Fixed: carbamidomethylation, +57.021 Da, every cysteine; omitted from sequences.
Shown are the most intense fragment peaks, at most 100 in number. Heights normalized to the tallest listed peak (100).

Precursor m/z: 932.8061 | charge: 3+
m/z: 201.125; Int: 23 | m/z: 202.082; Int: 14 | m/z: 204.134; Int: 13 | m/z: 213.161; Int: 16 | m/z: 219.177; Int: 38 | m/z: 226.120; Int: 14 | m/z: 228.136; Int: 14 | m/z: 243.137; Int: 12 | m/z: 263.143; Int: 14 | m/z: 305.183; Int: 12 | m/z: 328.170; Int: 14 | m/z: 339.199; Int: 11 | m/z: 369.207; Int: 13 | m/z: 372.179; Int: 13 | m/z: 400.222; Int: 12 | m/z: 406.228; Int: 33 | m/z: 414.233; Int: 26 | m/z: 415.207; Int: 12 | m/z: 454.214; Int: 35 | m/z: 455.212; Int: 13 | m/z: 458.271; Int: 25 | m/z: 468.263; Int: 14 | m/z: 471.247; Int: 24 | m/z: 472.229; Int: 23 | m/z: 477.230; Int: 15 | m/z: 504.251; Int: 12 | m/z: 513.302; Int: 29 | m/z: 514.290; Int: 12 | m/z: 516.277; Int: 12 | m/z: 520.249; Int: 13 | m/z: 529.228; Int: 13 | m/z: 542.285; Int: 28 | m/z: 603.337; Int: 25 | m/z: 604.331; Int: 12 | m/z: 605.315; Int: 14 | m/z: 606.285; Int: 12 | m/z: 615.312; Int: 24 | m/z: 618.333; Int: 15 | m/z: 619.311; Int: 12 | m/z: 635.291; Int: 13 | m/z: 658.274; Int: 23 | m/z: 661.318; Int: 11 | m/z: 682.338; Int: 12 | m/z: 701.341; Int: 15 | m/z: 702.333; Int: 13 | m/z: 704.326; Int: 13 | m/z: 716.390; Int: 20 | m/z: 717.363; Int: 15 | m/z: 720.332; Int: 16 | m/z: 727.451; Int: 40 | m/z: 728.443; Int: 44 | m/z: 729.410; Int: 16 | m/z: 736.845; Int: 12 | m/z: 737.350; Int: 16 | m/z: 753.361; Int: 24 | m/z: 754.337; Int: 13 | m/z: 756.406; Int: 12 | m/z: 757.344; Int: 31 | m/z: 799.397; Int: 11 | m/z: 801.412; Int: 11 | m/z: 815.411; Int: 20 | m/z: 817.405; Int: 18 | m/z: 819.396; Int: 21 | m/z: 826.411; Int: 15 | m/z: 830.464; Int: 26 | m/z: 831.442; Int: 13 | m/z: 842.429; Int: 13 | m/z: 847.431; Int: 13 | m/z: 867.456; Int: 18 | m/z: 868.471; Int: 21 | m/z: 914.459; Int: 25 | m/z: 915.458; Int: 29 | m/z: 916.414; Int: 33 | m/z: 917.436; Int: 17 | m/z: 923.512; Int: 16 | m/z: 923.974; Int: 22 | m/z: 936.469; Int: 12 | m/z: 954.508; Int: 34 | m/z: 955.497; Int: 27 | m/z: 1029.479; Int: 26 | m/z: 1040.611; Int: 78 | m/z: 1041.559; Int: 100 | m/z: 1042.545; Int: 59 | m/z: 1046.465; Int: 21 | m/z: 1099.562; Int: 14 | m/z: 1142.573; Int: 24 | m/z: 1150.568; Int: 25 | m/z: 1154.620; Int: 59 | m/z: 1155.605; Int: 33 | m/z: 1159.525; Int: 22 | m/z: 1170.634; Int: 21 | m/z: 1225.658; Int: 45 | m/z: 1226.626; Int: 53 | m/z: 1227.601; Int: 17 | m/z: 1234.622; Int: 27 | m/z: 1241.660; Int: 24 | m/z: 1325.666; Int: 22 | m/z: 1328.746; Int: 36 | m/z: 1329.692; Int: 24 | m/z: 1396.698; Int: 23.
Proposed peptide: NADDLEVSSDIIEAVAISSNSFITTGK, high
Elemental formula: C119H194N30O47
Calculated monoisotopic mass: 2795.3713 Da
Explained intensity: 15%
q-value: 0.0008
Protein: Lipopolysaccharide-responsive and beige-like anchor protein (LRBA, P50851)
Residues: 1044-1070
Species: Homo sapiens
Precursor neutral mass: 2795.396 Da
Order taken from the database: N1-L5, S8-I11, I12-V15, I17-S18, N20-I23, G26-K27
Annotated peaks: 204.134 [y2+], 305.183 [y3+], 406.228 [y4+], 529.228 [b5+], 604.331 [y12-H2O++], 658.274 [b6+], 757.344 [b7+], 867.456 [y8+], 936.469 [y9-H2O+], 954.508 [y9+], 1154.620 [y11+], 1159.525 [b11+], 1225.658 [y12+]

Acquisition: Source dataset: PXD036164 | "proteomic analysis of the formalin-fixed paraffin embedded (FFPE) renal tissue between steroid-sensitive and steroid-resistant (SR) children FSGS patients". The sample was prepared from Homo sapiens. Recorded for this sample: material: kidney biopsy, formalin-fixed paraffin-embedded; clinical group: focal segmental glomerulosclerosis (children). The protease used was trypsin. Spectra from Q Exactive HF, fragmentation method HCD.